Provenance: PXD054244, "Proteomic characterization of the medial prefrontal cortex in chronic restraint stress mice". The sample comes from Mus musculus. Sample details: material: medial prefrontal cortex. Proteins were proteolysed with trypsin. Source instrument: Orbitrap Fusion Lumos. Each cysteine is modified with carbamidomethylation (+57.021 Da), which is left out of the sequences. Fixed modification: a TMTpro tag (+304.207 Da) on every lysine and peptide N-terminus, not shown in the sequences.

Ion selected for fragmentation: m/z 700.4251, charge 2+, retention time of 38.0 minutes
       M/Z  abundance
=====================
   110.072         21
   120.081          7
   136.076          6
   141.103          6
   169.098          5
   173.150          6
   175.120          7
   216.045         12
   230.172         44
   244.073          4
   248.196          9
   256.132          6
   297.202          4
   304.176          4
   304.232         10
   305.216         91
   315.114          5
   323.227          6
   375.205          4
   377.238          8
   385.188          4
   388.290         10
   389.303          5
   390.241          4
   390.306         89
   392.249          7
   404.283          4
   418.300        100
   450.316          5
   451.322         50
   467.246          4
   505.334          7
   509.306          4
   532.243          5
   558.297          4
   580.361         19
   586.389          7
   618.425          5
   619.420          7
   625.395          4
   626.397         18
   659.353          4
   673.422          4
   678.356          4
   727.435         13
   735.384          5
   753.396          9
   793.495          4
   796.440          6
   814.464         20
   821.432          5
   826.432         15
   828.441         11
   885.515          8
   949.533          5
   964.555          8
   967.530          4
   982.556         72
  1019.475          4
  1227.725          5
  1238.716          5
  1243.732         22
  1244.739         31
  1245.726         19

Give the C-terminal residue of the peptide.
Lysine, i.e. K.

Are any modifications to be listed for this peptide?
Negative.

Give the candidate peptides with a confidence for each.
IPASFEK [0.90]

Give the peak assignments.
418.300 -> b1 | 305.216 -> intact tag | 390.306 -> a1 | 982.556 -> y6 | 451.322 -> y1 | 814.464 -> y4 | 580.361 -> y2 | 727.435 -> y3 | 964.555 -> y6-H2O | 885.515 -> y5 | 120.081 -> Imm-F | 586.389 -> b3 | 256.132 -> internal PAS | 141.103 -> internal PA-CO | 532.243 -> internal PASFE | 169.098 -> internal PA | 949.533 -> b6 | 673.422 -> b4